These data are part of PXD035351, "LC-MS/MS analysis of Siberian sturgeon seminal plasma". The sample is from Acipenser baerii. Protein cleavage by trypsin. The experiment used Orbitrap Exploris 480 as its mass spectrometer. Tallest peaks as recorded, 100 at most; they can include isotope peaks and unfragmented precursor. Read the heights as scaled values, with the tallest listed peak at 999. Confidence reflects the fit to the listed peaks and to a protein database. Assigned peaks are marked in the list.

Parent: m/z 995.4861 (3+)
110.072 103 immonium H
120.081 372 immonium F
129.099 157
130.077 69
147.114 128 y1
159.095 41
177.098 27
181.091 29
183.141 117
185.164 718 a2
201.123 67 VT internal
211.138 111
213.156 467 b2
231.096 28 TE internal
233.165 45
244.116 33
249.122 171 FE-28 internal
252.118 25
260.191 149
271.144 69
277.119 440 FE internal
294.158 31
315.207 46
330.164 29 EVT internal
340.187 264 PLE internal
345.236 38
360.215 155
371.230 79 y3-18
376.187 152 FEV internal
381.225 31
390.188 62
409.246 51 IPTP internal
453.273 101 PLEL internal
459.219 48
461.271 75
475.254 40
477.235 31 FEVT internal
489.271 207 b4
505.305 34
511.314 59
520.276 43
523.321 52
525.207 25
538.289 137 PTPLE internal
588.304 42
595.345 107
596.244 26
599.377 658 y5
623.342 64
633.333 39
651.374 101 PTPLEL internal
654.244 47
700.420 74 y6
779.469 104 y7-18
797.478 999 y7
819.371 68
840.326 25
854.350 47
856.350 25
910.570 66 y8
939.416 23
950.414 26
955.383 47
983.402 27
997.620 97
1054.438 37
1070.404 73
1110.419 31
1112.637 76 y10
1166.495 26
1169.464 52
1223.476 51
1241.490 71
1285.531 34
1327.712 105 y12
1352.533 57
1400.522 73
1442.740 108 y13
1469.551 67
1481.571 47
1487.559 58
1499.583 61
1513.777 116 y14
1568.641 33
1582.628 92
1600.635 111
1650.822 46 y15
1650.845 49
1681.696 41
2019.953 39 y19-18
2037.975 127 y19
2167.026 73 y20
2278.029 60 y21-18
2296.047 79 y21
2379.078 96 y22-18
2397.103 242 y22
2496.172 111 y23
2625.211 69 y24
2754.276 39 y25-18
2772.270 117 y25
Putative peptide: VIFEVTEEGSENHADSQDSIPTPLELK [very high]
Modifications: none
Calculated monoisotopic mass: 2983.4298 Da
Cleavages seen: 17 of 26
Precursor neutral mass: 2983.436 Da